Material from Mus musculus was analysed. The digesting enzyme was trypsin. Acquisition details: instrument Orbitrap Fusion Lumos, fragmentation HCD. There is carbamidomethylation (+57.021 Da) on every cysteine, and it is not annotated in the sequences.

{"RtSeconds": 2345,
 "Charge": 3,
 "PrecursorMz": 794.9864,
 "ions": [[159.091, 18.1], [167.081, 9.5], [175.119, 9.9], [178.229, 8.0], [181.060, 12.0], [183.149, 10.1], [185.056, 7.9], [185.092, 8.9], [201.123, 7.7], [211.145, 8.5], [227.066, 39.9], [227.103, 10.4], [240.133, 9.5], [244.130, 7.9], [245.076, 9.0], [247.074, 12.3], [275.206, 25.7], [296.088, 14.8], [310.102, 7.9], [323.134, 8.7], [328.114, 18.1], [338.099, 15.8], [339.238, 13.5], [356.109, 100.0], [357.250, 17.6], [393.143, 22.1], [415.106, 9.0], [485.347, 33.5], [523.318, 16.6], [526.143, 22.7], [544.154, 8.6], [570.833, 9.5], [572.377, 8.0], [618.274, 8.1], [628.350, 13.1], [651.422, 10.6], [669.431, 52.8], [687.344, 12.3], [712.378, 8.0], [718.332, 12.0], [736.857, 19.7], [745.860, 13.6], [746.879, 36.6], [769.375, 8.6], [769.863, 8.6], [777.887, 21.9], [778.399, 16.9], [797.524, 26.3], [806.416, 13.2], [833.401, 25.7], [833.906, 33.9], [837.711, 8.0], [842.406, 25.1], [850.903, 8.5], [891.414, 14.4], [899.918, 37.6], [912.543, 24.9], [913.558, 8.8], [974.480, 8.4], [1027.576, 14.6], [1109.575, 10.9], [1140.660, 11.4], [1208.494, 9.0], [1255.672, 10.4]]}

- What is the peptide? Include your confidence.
  [Gln->pyro-Glu]-QDEMDES[Phospho]DDDLDDKPSPIKK, 99%

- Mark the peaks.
  167.081: int. PS-H2O
183.149: int. PI-CO
185.092: int. PS
211.145: int. PI
227.066: b2
244.130: int. DK
245.076: int. DE
247.074: int. MD
275.206: y2
328.114: a3
338.099: b3-H2O
339.238: int. PIK
356.109: b3
485.347: y4
570.833: y10++
572.377: y5
628.350: y11++
651.422: y6-H2O
669.431: y6
777.887: y14-H3PO4++
797.524: y7
842.406: y15-H3PO4++
899.918: y16-H3PO4++
912.543: y8
1027.576: y9
1140.660: y10
1255.672: y11

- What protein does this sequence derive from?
  Arf-GAP with SH3 domain, ANK repeat and PH domain-containing protein 1 (Asap1, Q9QWY8), residues 726 to 745.

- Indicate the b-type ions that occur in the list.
  b2 and b3.

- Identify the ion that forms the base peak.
  The signal at m/z 356.109 is annotated b3: the first 3 residues (QDE), charge 1+.

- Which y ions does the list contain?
  y2, y4, y5, y6, y7, y8, y9, y10 and y11.